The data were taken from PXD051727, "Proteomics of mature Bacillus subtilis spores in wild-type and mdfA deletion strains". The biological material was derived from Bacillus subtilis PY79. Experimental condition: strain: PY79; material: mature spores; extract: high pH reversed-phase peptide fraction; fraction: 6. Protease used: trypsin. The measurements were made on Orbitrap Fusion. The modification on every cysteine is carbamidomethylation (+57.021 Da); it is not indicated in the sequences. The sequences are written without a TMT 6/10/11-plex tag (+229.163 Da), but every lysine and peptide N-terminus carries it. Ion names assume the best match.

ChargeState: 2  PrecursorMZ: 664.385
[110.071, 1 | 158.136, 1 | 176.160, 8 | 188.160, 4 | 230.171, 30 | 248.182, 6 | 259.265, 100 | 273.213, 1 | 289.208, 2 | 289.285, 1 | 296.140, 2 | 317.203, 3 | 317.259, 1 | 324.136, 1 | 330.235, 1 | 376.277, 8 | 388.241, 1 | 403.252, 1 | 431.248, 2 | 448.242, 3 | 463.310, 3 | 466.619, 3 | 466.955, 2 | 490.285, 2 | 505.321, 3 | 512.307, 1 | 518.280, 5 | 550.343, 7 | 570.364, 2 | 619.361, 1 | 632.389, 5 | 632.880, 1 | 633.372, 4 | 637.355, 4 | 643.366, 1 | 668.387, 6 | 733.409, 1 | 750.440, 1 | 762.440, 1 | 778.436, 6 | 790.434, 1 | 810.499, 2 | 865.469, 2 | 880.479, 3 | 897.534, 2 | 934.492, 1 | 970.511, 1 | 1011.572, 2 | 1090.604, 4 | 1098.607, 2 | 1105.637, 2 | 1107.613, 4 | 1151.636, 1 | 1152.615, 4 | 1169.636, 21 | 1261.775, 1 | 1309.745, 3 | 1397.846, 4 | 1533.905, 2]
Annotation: 376.277 [y1], 463.310 [y2], 550.343 [y3], 810.499 [y5], 897.534 [y6], 1011.572 [y7], 317.203 [b1], 431.248 [b2], 518.280 [b3], 778.436 [b5], 865.469 [b6], 934.492 [b7-H2O], 289.208 [a1], 403.252 [a2], 490.285 [a3], 750.440 [a5], 230.171 [intact tag]
First choice: SNSFISSK
Confidence: 99%
Chemical formula: C53[13C]8H100N12[15N]2O18
Calculated monoisotopic mass: 1326.7549 Da
Explained intensity: 26%
Backbone bonds with an ion: 6 of 7
Specificity: one end was not made by the enzyme